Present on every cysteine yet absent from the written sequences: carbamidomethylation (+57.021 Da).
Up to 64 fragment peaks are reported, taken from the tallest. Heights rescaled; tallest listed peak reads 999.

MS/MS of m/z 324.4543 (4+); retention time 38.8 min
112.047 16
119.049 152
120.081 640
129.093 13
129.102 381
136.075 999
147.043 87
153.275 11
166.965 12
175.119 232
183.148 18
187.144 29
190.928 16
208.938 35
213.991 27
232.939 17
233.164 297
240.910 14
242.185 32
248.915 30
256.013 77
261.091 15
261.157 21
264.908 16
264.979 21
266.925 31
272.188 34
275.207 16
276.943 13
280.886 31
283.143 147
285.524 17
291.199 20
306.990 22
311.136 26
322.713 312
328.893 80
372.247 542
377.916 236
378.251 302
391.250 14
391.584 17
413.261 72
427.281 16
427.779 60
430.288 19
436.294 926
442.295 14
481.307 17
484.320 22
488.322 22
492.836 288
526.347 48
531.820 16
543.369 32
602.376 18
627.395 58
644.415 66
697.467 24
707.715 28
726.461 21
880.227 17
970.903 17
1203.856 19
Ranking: {"YFLKVTIVRR": "99%"}
PTMs: none
Calculated mass: 1293.7921 Da
Intensity explained: 81%
From protein: Vacuolar protein sorting-associated protein 26A (VPS26A, O75436)
Precursor neutral mass: 1293.788 Da
Order not fixed by the main ion series: V8-R9
Peak annotations: [(120.081, "F immonium"), (136.075, "Y immonium"), (175.119, "y1"), (233.164, "int(FL-CO)"), (242.185, "int(LK)"), (261.157, "int(FL)"), (272.188, "y4 2+"), (283.143, "a2"), (291.199, "y7 3+"), (311.136, "b2"), (322.713, "y5 2+"), (328.893, "y8 3+"), (372.247, "y6 2+"), (377.916, "y9 3+"), (378.251, "y9 3+ 13C"), (413.261, "y3-NH3"), (427.779, "y7-NH3 2+"), (430.288, "y3"), (436.294, "y7 2+"), (484.320, "y8-NH3 2+"), (488.322, "int(FLKV)"), (492.836, "y8 2+"), (526.347, "y4-NH3"), (543.369, "y4"), (627.395, "y5-NH3"), (644.415, "y5"), (726.461, "y6-NH3")]

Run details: Sample origin: Homo sapiens. Digestion was done with trypsin. The method of fragmentation was HCD.